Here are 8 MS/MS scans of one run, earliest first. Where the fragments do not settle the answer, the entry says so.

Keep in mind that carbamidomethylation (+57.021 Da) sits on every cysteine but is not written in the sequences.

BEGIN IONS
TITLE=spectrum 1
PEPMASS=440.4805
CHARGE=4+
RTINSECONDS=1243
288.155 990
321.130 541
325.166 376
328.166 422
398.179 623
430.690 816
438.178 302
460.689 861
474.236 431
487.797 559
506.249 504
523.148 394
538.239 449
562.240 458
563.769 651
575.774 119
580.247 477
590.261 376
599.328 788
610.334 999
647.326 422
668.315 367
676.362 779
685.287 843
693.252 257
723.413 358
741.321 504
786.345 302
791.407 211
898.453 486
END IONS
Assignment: TSSNHSATHLLHQGLR
Estimated probability: 90%
PTMs: none; Explained intensity: 21%; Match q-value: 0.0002; Protein match: Alanine--tRNA ligase (alaS, A5FIP9); Location: 567-582; Stretches of unproven order: T1-A7, H9-L10, H12-R16
Matched peaks: 610.334 is y5; 685.287 is b7; 676.362 is y12-H2O^2; 723.413 is y6; 786.345 is b8

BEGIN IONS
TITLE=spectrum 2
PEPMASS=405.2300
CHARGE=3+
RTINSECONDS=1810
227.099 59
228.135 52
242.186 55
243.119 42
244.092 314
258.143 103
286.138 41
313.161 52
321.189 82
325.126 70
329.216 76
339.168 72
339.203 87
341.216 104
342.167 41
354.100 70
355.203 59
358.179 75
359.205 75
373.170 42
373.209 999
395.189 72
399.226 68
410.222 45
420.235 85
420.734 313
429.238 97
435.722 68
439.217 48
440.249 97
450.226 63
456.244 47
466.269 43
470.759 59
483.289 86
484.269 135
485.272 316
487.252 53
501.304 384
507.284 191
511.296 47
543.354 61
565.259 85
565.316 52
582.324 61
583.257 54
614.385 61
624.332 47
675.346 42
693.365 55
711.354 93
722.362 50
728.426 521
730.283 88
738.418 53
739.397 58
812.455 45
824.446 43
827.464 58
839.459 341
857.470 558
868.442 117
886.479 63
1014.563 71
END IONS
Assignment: SIGVENLKPEK
Estimated probability: 99%
PTMs: none; Explained intensity: 61%; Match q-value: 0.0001; Stretches of unproven order: S1-I2, P9-K11
Matched peaks: 373.209 is y3; 857.470 is y7; 728.426 is y6; 501.304 is y4; 839.459 is y7-H2O; 485.272 is internal ENLK; 244.092 is internal EN; 507.284 is y9^2; 484.269 is y4-NH3; 258.143 is b3; 429.238 is y7^2; 339.203 is b4-H2O; 483.289 is y4-H2O; 420.235 is y7-H2O^2; 399.226 is parent-H2O^3; 614.385 is y5; 242.186 is internal LK; 228.135 is internal NL; 456.244 is internal VENL; 824.446 is b8-NH3; 286.138 is internal GVE

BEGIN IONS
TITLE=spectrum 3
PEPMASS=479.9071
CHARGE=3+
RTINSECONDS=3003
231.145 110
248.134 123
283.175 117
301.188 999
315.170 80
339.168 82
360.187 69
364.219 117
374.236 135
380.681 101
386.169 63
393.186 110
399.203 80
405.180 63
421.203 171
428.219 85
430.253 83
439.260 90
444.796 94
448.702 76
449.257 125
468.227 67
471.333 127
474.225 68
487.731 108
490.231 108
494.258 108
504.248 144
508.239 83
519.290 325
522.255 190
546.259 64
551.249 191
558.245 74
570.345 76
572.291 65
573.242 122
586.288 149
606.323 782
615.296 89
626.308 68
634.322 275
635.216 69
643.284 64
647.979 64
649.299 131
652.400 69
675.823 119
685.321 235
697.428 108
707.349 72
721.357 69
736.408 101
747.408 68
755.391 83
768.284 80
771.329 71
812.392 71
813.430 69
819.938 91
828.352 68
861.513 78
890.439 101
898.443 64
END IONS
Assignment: YKETYFSAFPGK
Estimated probability: 99%
PTMs: none; Explained intensity: 39%; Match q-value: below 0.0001; Protein match: Acetate--CoA ligase (SAMN05444388_110127, A0A1M5SU46); Location: 471-482; Stretches of unproven order: Y1-E3, A8-F9, P10-K12
Matched peaks: 301.188 is y3; 606.323 is y6; 519.290 is y5; 685.321 is b5; 522.255 is b4; 421.203 is b3; 504.248 is b4-H2O; 283.175 is y3-H2O; 494.258 is a4; 474.225 is parent-NH3^3; 898.443 is y8-H2O

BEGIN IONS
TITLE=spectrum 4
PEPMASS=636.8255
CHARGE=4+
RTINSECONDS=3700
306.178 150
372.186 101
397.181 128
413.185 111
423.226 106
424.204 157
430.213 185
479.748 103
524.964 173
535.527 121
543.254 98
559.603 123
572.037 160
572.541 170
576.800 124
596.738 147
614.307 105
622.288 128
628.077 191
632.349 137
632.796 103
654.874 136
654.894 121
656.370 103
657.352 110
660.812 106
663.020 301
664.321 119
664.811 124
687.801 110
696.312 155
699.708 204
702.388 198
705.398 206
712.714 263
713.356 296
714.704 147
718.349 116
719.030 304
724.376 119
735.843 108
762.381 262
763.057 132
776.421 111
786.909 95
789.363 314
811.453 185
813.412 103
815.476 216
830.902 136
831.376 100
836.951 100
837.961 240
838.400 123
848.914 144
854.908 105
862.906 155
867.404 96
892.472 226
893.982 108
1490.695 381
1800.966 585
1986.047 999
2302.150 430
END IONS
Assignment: EIMGQGQQTYTHLELLAEAQKR
Estimated probability: 90%
PTMs: none; Explained intensity: 29%; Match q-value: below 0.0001; Protein match: Uncharacterized protein (Fjoh_0752, A5FLY0); Location: 194-215; Stretches of unproven order: E1-I2, G4-Q5, G6-Q7, T9-H12, L13-L15, A17-R22
Matched peaks: 1986.047 is y17; 1800.966 is y15; 2302.150 is y20; 892.472 is y15-NH3^2; 815.476 is y7; 702.388 is y6; 430.213 is internal IMGQ; 724.376 is y19^3; 413.185 is b4-H2O; 687.801 is b12^2; 735.843 is b13-NH3^2; 836.951 is y14^2

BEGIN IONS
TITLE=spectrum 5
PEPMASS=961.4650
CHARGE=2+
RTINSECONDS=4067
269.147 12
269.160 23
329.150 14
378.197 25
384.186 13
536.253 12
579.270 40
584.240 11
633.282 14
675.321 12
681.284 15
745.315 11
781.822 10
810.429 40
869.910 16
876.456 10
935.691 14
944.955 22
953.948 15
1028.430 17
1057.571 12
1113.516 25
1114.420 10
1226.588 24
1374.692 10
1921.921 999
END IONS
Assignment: GKTDFFIYEELSNSGSK
Estimated probability: 90%
PTMs: none; Explained intensity: 81%; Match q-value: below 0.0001; Stretches of unproven order: G1-F6, Y8-L11, S12-N13, S14-K17
Matched peaks: 1921.921 is parent; 579.270 is y6; 1113.516 is y10; 378.197 is y4; 1226.588 is y11; 269.160 is b3-H2O; 384.186 is b4-H2O; 675.321 is y7-NH3

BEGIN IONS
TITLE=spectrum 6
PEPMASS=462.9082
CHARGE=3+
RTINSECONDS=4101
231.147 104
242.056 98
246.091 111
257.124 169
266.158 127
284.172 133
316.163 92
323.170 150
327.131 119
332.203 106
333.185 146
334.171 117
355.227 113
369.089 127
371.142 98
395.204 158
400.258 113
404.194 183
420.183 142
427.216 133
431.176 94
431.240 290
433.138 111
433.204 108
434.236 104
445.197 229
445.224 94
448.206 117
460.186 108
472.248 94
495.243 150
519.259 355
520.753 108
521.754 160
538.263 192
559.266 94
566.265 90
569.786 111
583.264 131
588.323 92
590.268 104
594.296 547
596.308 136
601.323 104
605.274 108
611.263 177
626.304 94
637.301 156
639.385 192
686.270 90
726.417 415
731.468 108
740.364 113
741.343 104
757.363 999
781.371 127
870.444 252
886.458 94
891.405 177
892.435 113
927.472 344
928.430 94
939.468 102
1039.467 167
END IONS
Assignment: FALQGIYYFHK
Estimated probability: 90%
PTMs: none; Explained intensity: 30%; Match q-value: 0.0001; Protein match: DUF2490 domain-containing protein (SAMN05444388_103397, A0A1M5LAJ4); Location: 118-128; Stretches of unproven order: F1-L3, H10-K11
Matched peaks: 757.363 is y5; 594.296 is y4; 927.472 is y7; 431.240 is y3; 870.444 is y6; 611.263 is internal YYFH; 284.172 is y2; 427.216 is y6-NH3^2; 332.203 is b3; 939.468 is b8-NH3

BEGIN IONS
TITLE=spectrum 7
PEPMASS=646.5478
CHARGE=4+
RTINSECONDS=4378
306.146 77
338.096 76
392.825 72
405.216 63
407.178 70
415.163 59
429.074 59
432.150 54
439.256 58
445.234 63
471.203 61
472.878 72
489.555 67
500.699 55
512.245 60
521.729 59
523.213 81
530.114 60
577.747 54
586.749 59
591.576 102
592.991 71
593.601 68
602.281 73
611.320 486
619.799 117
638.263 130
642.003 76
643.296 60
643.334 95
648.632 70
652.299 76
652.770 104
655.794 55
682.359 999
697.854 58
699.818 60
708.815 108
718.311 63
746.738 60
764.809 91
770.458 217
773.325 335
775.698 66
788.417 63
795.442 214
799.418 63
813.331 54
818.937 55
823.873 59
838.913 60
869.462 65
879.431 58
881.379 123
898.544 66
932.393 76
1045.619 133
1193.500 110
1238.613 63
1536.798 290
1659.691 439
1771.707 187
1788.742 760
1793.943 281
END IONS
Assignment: MMSGHTTYHEQLENELASFVMK
Estimated probability: 65%
Runners-up: MMSGHTTYHEQLENELAAFVM[Oxidation]K - 25%
More than one peptide fits the precursor and some of the fragments.
Matched peaks (first sequence): 682.359 is y6; 1788.742 is b15; 611.320 is y5; 1659.691 is b14; 773.325 is b13^2; 795.442 is y7; 1771.707 is b15-NH3; 708.815 is b12^2; 764.809 is b13-NH3^2; 306.146 is internal ASF; 472.878 is b12^3; 405.216 is internal ASFV

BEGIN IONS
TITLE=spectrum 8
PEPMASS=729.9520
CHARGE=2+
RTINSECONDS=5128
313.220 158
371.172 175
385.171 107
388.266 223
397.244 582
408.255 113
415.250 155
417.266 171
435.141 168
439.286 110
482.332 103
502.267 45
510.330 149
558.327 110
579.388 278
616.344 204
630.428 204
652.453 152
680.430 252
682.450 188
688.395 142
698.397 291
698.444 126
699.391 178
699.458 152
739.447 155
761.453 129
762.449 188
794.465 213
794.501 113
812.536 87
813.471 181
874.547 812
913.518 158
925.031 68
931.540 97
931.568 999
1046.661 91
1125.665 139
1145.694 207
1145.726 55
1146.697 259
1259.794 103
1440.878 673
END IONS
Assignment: SIITLGLMSILIGK
Estimated probability: 90%
PTMs: none; Explained intensity: 42%; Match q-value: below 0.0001; Protein match: Phosphate acetyltransferase (SAMN05444388_10446, A0A1M5M4L0); Location: 17-30; Stretches of unproven order: S1-I3, S9-K14
Matched peaks: 931.568 is y9; 874.547 is y8; 397.244 is b4-H2O; 1146.697 is y11 iso1; 680.430 is b7-H2O; 1145.694 is y11; 630.428 is y6; 415.250 is b4; 510.330 is b5-H2O; 761.453 is y7; 698.444 is b7

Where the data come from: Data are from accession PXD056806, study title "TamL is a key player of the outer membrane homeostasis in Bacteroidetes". Material from Flavobacterium johnsoniae was analysed. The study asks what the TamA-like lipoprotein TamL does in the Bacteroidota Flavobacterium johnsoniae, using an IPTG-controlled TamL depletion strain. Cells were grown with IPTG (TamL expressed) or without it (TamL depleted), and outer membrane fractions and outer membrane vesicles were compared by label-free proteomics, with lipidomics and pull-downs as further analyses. Proteins were digested with trypsin. Spectra were acquired on timsTOF Pro.